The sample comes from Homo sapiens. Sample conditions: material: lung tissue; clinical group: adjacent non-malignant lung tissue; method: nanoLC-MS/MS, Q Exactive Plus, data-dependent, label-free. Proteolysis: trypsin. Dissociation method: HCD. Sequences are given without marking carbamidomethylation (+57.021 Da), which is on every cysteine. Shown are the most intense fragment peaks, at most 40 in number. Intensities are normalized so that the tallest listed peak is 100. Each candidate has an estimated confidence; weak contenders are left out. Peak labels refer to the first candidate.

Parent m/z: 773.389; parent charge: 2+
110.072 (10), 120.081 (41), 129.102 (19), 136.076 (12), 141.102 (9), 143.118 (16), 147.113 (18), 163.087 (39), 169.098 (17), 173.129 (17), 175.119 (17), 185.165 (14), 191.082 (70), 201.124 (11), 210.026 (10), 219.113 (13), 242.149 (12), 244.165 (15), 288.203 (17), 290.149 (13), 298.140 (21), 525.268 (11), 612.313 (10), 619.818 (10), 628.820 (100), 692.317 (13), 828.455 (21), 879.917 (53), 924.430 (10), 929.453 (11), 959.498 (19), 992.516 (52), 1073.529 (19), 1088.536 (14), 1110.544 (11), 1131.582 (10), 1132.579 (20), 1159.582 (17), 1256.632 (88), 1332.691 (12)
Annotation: 110.072: H immonium, 120.081: F immonium, 129.102: y1-H2O, 141.102: internal PA-CO, 147.113: y1, 163.087: a1, 169.098: internal PA, 173.129: internal TV-CO, 191.082: b1, 201.124: internal TV, 290.149: b2, 298.140: internal PAE, 619.818: y12-H2O++, 628.820: y12++, 828.455: y8, 959.498: y9, 1088.536: y10, 1159.582: y11, 1256.632: y12
Ranked matches:
1. [Carbamyl]-FVPAEMGTHTVSVK (confidence 99%)
Intensity explained: 61%; Neutral mass: 1544.763 Da; Stretches of unproven order: G7-V13